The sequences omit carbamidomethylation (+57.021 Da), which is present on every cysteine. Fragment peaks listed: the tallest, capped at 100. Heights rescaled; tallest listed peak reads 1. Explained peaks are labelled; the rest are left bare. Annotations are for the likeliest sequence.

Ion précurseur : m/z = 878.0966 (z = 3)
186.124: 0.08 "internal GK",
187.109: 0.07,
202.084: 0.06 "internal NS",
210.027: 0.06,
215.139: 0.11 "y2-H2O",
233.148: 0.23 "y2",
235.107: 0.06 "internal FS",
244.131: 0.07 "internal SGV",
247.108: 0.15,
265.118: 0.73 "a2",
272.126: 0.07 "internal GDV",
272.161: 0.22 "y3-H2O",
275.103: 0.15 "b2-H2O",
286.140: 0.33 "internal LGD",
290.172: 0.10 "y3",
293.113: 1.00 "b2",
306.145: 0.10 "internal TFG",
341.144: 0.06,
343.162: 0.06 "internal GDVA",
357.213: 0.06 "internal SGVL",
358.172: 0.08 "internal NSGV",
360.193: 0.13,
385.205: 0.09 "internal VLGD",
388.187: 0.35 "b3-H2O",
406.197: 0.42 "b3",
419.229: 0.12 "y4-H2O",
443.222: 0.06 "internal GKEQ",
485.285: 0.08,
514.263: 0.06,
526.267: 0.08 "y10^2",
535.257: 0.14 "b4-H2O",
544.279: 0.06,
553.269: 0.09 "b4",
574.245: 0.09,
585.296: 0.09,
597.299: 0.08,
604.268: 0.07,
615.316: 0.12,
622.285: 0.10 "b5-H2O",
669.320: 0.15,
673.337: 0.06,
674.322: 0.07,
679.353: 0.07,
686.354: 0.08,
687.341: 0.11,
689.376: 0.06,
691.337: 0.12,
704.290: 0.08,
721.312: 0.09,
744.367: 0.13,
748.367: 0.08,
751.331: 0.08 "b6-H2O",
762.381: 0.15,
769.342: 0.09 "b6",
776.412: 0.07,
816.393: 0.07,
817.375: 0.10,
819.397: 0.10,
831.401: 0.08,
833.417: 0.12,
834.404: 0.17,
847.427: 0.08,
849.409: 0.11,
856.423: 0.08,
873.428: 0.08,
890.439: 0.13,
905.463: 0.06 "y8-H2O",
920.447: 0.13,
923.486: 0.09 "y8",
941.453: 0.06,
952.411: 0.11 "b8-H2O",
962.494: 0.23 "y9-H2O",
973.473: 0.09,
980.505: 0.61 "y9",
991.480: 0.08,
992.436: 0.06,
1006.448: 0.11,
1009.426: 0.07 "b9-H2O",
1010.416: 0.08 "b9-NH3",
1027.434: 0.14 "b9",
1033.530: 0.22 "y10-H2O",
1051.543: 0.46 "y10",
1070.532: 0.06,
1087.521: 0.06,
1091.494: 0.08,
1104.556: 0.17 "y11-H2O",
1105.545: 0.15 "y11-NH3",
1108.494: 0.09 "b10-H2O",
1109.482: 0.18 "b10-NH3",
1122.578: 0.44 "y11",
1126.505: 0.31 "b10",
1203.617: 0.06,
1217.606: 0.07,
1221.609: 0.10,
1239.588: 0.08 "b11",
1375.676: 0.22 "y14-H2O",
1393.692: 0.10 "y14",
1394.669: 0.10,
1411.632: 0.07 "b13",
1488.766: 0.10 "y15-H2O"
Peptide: EYIFSENSGVLGDVAAGKEQTFGTL (confidence 99%)
Precursor mass error: -0.9 ppm
Matched intensity: 66%
Cleavages seen: 14 of 24
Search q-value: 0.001
Observed mass: 2631.268 Da
Residues the ladder does not order: E1-Y2, S5-E6, N7-G9, G12-D13, K18-F22, T24-L25

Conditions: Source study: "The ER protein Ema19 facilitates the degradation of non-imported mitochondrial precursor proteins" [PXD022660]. Organisms in this study: Chlamydomonas reinhardtii and Saccharomyces cerevisiae. The study asks how the ER membrane protein Ema19 affects the fate of mitochondrial precursor proteins that fail to be imported in yeast. Recorded for this sample: material: cell lysate; medium: full medium with 2% glucose; extract: GFP-Trap co-immunoprecipitation, on-bead tryptic digest. The enzyme used for digestion was trypsin. Measurements were performed with Q Exactive HF as the instrument. The peak lists were processed by MaxQuant, which moves fragments of known charge to their 1+ m/z.